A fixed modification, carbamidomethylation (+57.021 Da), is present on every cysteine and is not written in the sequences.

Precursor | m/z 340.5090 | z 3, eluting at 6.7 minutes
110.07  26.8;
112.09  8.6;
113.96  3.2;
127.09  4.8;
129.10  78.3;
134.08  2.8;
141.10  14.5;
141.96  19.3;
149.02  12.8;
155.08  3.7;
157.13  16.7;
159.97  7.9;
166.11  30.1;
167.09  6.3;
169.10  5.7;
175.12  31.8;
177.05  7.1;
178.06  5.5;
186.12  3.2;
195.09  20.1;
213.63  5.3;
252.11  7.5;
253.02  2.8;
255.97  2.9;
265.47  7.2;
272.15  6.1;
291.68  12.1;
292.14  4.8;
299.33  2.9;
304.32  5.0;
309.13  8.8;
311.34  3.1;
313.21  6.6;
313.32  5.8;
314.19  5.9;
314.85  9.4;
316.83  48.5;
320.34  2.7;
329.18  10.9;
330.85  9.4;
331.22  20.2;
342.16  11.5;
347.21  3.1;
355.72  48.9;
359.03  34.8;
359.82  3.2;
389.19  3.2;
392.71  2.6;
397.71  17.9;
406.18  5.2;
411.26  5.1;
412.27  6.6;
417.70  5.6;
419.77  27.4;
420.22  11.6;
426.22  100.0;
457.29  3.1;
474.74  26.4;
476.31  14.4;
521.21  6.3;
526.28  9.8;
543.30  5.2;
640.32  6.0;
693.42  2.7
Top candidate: APGHNPDRR 99%
Modifications: none
Molecular formula: C41H66N18O13
Precursor mass error: -0.5 ppm
Matched intensity: 48%
Bonds covered: 7 of 8
Protein: Rho GTPase-activating protein 36 (ARHGAP36, Q6ZRI8)
Residues: 38-46
Protein's organism: Homo sapiens
Measured neutral mass: 1018.505 Da
Identified fragments: 175.12: y1, 331.22: y2, 166.11: y2++, 543.30: y4, 272.15: y4++, 329.18: y5++, 397.71: y6++, 265.47: y6+++, 426.22: y7++, 474.74: y8++, 316.83: y8+++, 169.10: b2, 313.21: y2-H2O, 314.19: y2-NH3, 526.28: y4-NH3, 640.32: y5-NH3, 389.19: y6-NH3++, 417.70: y7-NH3++, 141.10: a2, 292.14: PGH internal, 309.13: GHN internal, 406.18: PGHN internal, 110.07: H immonium, 112.09: R-NH3 immonium

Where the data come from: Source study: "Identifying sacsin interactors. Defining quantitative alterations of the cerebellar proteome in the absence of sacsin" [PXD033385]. Species in the dataset: Homo sapiens and Mus musculus. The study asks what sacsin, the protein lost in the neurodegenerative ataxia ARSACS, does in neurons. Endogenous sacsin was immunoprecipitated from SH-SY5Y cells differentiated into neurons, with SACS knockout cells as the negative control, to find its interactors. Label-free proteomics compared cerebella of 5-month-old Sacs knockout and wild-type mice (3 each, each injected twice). The sample: strain: SH-SY5Y; material: SH-SY5Y cells differentiated into neurons; genotype: wild type; treatment: anti-sacsin immunoprecipitation; extract: sacsin immunoprecipitation eluate; method: Q Exactive HF. Digestion protease: trypsin. Fragmentation = HCD.